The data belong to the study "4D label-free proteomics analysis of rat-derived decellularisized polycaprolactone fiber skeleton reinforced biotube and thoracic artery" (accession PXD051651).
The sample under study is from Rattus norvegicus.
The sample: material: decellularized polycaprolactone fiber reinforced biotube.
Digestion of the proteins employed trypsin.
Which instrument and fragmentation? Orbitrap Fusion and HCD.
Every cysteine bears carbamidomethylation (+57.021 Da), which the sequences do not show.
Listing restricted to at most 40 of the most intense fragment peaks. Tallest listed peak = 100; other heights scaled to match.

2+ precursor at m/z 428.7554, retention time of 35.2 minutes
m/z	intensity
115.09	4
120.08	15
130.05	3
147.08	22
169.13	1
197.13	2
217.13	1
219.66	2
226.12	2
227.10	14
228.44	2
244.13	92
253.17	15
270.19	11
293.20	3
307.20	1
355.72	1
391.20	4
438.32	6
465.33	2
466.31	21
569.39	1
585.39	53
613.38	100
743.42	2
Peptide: IRPVFPQ
Probability: 98%
Calculated mass: 855.4967 Da; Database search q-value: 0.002; Observed mass: 855.496 Da; Termini: one end was not made by the enzyme; Order not fixed by the main ion series: P3-V4
Peaks accounted for: [(120.08, "imm(F)"), (130.05, "y1-NH3"), (147.08, "y1"), (169.13, "PV-CO internal"), (197.13, "PV internal"), (226.12, "y2-H2O"), (227.10, "y2-NH3"), (244.13, "y2"), (253.17, "b2-NH3"), (270.19, "b2"), (307.20, "b5^2"), (355.72, "b6^2"), (391.20, "y3"), (438.32, "a4"), (466.31, "b4"), (585.39, "a5"), (613.38, "b5"), (743.42, "y6")]